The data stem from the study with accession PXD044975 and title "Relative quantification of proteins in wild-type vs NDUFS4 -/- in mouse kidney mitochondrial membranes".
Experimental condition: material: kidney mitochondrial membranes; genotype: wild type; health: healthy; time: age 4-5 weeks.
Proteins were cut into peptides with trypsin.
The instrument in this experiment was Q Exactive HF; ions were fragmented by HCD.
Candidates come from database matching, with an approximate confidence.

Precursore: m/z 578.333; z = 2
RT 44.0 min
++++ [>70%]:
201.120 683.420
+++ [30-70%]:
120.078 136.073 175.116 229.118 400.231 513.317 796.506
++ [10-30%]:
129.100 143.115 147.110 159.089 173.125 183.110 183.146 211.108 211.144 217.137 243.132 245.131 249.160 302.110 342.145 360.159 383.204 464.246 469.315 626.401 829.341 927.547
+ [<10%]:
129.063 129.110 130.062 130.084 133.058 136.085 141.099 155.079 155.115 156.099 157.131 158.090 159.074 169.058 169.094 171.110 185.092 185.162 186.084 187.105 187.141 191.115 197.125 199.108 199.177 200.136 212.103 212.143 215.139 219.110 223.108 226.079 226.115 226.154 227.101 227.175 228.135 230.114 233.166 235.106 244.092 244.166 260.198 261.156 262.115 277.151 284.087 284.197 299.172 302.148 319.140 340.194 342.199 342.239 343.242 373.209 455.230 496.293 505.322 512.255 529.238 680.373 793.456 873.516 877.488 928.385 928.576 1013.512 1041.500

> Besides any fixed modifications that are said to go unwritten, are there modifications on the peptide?
No, none.

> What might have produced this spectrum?
EVMLGILPGAR
Posterior probability: 0.99

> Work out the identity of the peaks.
y7 683.420
b2 229.118
y4 400.231
y8 796.506
y5 513.317
y9 927.547
ML-CO internal 217.137
y4-NH3 383.204
y6 626.401
b2-H2O 211.108
b3-H2O 342.145
b3 360.159
ML internal 245.131
LP internal 211.144
b5-H2O 512.255
IL internal 227.175
b4-H2O 455.230
LGI internal 284.197
y5-NH3 496.293